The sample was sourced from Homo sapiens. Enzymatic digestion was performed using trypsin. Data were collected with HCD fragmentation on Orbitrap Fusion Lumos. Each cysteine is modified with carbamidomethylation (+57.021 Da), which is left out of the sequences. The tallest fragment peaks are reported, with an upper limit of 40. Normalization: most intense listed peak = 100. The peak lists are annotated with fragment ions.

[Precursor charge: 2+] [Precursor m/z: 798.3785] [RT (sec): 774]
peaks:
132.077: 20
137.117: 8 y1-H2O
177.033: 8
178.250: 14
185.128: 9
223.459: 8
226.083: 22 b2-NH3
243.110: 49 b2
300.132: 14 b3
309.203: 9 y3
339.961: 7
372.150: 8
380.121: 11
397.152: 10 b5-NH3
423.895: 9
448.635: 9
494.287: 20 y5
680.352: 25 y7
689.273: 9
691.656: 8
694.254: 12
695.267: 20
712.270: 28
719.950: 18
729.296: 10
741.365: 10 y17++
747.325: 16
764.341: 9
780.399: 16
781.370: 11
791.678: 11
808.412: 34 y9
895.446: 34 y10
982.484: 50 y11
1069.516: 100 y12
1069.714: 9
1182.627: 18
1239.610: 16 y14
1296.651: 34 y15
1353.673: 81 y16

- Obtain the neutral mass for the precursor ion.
  The value is 1594.742 Da, the product of (m/z − 1.00728) and 2.

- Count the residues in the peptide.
  Length: 18 residues.

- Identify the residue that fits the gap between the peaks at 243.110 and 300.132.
  Peak-to-peak difference 57.022; matches glycine (G), residue mass 57.021.

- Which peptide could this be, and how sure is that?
  NQGGGLSSSGAGEGQGPK[Label:13C(6)15N(2)]
Posterior probability: 99%

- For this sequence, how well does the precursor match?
  Theoretical m/z 798.3786; mass error -0.1 ppm.

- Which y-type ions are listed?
  y3, y5, y7, y9, y10, y11, y12, y14, y15, y16 and y17.